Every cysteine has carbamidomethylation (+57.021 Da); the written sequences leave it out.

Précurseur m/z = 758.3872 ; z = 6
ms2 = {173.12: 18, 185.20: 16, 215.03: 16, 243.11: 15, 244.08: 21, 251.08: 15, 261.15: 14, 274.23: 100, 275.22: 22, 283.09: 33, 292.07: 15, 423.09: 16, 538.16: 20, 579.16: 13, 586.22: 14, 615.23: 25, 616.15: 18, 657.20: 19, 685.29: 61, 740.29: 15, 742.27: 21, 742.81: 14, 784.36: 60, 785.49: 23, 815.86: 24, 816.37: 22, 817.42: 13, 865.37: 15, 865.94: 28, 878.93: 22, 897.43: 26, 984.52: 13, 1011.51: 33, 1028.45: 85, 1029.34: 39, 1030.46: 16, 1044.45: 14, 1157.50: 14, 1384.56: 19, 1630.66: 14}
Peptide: LHTDAFVPGQPFELQFLVLENEYQVFVNNKPICQFAHR (highly likely)
Formula: C211H310N54O57S
Error: +1.2 ppm
Intensity explained: 43%
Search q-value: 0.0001
Order not fixed by the main ion series: L1-H2, T3-A5, P8-Q24, N28-K30, P31-R38
Marked peaks: b2 = 251.08, b5 = 538.16, a6 = 657.20, b6 = 685.29, y12(2+) = 742.27, b7 = 784.36, b7 M+1 = 785.49, y13(2+) = 815.86, y14(2+) = 865.94, y8 = 1028.45, y8 M+1 = 1029.34, y11 = 1384.56, y13 = 1630.66

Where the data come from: The digesting enzyme was trypsin. Fragmentation by HCD. Expect fragment mass errors of up to 0.5 m/z.